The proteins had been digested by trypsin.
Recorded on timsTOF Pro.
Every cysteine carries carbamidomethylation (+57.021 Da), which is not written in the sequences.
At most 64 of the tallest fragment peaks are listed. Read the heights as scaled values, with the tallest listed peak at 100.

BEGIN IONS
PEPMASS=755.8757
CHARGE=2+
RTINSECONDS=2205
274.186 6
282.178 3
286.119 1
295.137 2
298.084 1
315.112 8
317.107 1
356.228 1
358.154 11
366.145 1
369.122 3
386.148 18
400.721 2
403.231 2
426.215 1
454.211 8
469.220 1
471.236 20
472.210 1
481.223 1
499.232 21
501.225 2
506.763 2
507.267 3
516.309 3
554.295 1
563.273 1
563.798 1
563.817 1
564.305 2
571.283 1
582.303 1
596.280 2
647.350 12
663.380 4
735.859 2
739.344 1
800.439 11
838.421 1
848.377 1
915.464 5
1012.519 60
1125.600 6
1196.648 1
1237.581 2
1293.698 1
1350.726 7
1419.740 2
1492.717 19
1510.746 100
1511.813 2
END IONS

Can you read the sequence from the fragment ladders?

The neutral mass is 1509.737 Da for the 2+ precursor at m/z 755.8757.

y series, C-terminal end first, starting from the mass of water plus a proton (19.018):
y2 274.186: +255.168 = a mass that would fit R + V
y3 403.231: +129.045 = E
y4 516.309: +113.078 = L/I
y5 663.380: +147.071 = F
y6 800.439: +137.059 = H
y7 915.464: +115.025 = D
y8 1012.519: +97.055 = P
y9 1125.600: +113.081 = L/I
y10 1196.648: +71.048 = A
y11 1293.698: +97.050 = P
y12 1350.726: +57.028 = G
Taking the last y ion from MH+ leaves 160.02 = C(+57.02)

b-ion series, N-terminus onward, starting at 1.007 (a proton):
b(n) 315.112: +314.105 = residues not identified by this step
b(n) 386.148: +71.036 = A
b(n) 499.232: +113.084 = L/I
b(n) 596.280: +97.048 = P
b(n) 848.377: +252.097 = a mass that would fit D + H
b(n) 1237.581: +389.204 = residues not identified by this step
Remainder from the last b ion to MH+ minus water: 255.15 = a mass that would fit R + V

These singly charged ions give only part of the sequence: CGPALPDHFLE<255.168>. Any L could be I.

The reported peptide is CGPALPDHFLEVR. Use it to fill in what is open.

VR accounts for the 255.168 gap (calc. 255.170).
Its calculated mass is 1509.740 Da, and the precursor gives 1509.737.

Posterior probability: 99%
Marked peaks: y(2) at 274.19, internal-PAL at 282.18, b(3) at 315.11, a(4) at 358.15, b(4) at 386.15, y(6)^2 at 400.72, y(3) at 403.23, a(5) at 471.24, b(5)-H2O at 481.22, b(5) at 499.23, y(8)^2 at 506.76, y(8)^2 13C at 507.27, y(4) at 516.31, y(9)-H2O^2 at 554.30, b(6) at 596.28, y(11)^2 at 647.35, y(5) at 663.38, internal-PDHFLE at 739.34, y(6) at 800.44, b(8) at 848.38, y(7) at 915.46, y(8) at 1012.52, y(9) at 1125.60, y(10) at 1196.65, b(11) at 1237.58, y(11) at 1293.70, y(12) at 1350.73, precursor at 1510.75